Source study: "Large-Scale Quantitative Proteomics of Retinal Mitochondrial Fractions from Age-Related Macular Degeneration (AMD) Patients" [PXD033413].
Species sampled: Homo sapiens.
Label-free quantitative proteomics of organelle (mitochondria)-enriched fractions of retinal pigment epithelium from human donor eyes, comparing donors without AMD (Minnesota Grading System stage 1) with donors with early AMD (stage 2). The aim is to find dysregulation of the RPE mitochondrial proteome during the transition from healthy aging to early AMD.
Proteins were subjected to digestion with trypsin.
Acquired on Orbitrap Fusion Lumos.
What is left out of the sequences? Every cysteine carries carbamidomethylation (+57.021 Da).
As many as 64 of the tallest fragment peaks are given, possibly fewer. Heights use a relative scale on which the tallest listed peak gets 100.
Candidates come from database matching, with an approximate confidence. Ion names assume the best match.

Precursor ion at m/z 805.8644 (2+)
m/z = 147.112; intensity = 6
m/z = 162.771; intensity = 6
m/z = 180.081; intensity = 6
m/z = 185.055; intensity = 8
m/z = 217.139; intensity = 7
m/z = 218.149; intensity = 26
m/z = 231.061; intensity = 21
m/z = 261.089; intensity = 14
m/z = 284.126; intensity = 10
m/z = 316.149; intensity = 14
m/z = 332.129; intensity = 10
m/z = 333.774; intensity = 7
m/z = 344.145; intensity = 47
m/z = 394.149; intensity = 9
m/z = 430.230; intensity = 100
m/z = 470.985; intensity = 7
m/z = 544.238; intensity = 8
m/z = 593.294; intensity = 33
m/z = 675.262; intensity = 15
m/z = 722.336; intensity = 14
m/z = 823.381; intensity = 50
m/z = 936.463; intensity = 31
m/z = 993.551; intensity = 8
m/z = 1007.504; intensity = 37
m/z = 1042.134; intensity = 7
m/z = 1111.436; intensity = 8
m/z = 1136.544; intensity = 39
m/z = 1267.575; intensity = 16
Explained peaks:
- y(1), 147.11
- y(2), 218.15
- y(4), 430.23
- y(5), 593.29
- y(6), 722.34
- y(7), 823.38
- y(8), 936.46
- y(9), 1007.50
- y(10), 1136.54
- y(11), 1267.58
- b(2), 231.06
- b(3), 344.15
- b(6), 675.26
- a(3), 316.15
- int(ME), 261.09
- int(PDA), 284.13
- int(MEA), 332.13
Shortlist:
#1 DDLMEALTEYPDAK (99%)
Mods: none | Chemical formula: C69H107N15O27S | Precursor error: -2.4 ppm | Backbone bonds with an ion: 11 of 13 | Protein: Cyclic nucleotide-gated channel alpha-1 (CNGA1, P29973) | Species: Homo sapiens | Precursor neutral mass: 1609.714 Da